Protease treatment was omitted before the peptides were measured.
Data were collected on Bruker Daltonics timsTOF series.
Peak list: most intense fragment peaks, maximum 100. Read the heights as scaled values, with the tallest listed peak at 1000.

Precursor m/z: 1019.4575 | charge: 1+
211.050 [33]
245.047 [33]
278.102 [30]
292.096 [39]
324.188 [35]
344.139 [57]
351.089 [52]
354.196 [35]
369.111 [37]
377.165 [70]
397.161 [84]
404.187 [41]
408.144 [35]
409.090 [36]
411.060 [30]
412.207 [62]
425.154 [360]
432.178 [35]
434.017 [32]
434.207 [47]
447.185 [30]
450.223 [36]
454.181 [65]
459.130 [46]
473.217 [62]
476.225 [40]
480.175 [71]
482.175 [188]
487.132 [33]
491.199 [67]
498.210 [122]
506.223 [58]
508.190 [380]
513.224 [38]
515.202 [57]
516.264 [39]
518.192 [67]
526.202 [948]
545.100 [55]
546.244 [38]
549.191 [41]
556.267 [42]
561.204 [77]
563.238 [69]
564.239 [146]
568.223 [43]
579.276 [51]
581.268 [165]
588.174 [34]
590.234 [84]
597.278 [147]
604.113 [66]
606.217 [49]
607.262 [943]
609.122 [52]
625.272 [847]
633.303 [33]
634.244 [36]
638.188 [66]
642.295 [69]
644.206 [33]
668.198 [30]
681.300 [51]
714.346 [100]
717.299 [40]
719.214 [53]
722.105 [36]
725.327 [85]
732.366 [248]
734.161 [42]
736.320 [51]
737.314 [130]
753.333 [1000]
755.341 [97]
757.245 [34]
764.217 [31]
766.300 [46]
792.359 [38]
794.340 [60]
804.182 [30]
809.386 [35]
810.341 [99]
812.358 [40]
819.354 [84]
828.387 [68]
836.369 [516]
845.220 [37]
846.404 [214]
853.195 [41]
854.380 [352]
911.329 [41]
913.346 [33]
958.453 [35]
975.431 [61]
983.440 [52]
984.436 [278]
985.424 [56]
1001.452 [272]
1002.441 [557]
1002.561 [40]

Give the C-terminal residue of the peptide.
Phenylalanine (F)

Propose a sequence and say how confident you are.
#1 (+42.01)-MNHTVQTF	firm

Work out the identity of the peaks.
y6 (732.366); y7 (846.404); b3 (425.154); b4 (526.202); b5 (625.272); b6 (753.333); b7 (854.380); y6-H2O (714.346); y7-H2O (828.387); b4-H2O (508.190); b5-H2O (607.262); b6-NH3 (736.320); b7-H2O (836.369); a3 (397.161); a4 (498.210); a5 (597.278); a6 (725.327); precursor-H2O (1001.452); precursor-NH3 (1002.441)